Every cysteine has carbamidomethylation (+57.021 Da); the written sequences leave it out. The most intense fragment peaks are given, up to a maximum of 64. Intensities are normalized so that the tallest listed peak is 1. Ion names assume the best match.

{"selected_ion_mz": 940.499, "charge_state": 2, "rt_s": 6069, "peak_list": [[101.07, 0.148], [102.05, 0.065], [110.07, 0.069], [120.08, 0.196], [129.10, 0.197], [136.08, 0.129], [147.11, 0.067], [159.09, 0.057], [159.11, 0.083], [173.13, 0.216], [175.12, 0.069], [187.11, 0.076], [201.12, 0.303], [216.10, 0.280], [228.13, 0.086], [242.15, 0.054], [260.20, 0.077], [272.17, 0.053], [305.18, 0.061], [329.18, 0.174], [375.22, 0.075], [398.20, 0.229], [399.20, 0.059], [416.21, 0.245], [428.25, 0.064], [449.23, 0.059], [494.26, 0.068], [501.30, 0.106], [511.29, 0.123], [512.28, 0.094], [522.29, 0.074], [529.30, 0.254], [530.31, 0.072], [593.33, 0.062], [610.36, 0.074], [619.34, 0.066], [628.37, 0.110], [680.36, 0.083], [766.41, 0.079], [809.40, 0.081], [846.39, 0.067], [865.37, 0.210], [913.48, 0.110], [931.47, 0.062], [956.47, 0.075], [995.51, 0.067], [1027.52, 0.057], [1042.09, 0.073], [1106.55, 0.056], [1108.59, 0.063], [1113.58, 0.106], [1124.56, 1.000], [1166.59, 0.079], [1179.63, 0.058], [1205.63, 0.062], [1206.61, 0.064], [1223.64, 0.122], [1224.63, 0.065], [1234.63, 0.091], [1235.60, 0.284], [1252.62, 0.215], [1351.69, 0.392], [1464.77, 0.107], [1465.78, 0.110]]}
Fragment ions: 147.11 [y1 +K], 260.20 [y2 +L], 375.22 [y3 +D], 522.29 [y4 +F], 593.33 [y5 +A], 680.36 [y6 +S], 809.40 [y7 +E], 956.47 [y8 +F], 1124.56 [y10 +PA], 1252.62 [y11 +Q], 1351.69 [y12 +V], 1464.77 [y13 +I], 201.12 [b2 +SL], 416.21 [b4 +SQ], 529.30 [b5 +I], 628.37 [b6 +V], 129.10 [y1-H2O], 1106.55 [y10-H2O], 1235.60 [y11-NH3], 398.20 [b4-H2O], 511.29 [b5-H2O], 610.36 [b6-H2O], 173.13 [a2], 501.30 [a5], 216.10 [internal-SQ], 228.13 [internal-VQ], 242.15 [internal-QI], 329.18 [internal-LSQ], 428.25 [internal-SQIV], 101.07 [immonium Q], 102.05 [immonium E], 120.08 [immonium F], 1465.78 [y13 M+1]
Proposed sequence: SLSQIVQPAFESAFDLK
Match confidence: 0.90
Monoisotopic mass: 1878.9727 Da; Explained intensity: 70%; Backbone bonds with an ion: 13 of 16

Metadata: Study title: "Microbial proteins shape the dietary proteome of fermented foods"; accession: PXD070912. Sample conditions: material: tempeh; extract: SDS lysate, S-Trap tryptic peptides. Digestion protease: trypsin. Run on Orbitrap Exploris 480, fragmented with HCD.